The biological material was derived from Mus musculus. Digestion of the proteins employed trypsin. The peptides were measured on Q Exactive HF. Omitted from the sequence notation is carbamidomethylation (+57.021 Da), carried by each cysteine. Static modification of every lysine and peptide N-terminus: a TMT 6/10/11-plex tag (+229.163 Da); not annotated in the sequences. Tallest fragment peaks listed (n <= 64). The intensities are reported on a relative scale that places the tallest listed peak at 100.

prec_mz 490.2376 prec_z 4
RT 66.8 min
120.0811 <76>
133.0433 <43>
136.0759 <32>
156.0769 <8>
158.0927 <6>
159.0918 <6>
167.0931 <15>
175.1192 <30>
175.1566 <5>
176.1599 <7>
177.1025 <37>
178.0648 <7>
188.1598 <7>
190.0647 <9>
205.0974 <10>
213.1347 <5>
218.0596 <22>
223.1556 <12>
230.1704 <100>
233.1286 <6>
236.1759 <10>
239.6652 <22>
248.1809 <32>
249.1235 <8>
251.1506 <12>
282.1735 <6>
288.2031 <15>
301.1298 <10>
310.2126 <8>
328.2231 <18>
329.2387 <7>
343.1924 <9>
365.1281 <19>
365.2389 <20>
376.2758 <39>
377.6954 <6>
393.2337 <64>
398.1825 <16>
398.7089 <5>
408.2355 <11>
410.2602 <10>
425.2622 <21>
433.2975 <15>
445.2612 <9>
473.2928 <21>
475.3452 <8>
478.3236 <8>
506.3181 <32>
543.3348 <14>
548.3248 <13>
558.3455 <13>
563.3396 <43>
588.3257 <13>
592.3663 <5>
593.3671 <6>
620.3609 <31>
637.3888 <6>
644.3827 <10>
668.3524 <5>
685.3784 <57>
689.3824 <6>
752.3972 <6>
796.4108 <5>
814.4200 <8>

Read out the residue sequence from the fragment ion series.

Precursor m/z = 490.2376, charge = 4+, neutral mass = 1956.921 Da.

y series | from C-terminus | start H2O + H+ (19.018):
y1 175.1192: +156.1014 = R
y2 288.2031: +113.0839 = L/I
y3 425.2622: +137.0591 = H
y4 588.3257: +163.0635 = Y
y5 685.3784: +97.0527 = P
y6 814.4200: +129.0416 = E
What is left from the last y ion to MH+: 1143.51 = an unassigned stretch

Reading from the N-terminal end, the b series starts at a proton (1.007):
b1 393.2337: +392.2264 = Y with the terminal +229.16
b2 506.3181: +113.0844 = L/I
b3 563.3396: +57.0215 = G
b4 620.3609: +57.0213 = G

Across the two ladders, b 620.3609 to the complement of y 814.4200: 524.15 = an unassigned stretch

These singly charged ions give only part of the sequence: YLGG[524.15]EPYHLR. L is written for L/I.

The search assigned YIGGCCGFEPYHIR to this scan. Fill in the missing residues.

Gap 524.15 -> C(cam)C(cam)GF (524.151)
Total: 1956.918 Da calculated, 1956.921 Da from the precursor.

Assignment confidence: 99%
Assigned peaks: {"y1": 175.12, "y2": 288.20, "y3": 425.26, "y3++": 213.13, "y4": 588.33, "y5": 685.38, "y5++": 343.19, "y6": 814.42, "b1": 393.23, "b2": 506.32, "b3": 563.34, "b4": 620.36, "y1-NH3": 158.09, "y3-NH3": 408.24, "y5-NH3": 668.35, "y6-H2O": 796.41, "y6-H2O++": 398.71, "a1": 365.24, "a2": 478.32, "a4": 592.37, "internal GF-CO": 177.10, "internal GC-CO": 190.06, "internal GF": 205.10, "internal GC": 218.06, "internal HI-CO": 223.16, "internal HI": 251.15, "internal YH": 301.13, "internal CGF": 365.13, "internal PYH": 398.18, "imm F": 120.08, "imm C(cam)": 133.04, "imm Y": 136.08, "cleaved tag": 230.17}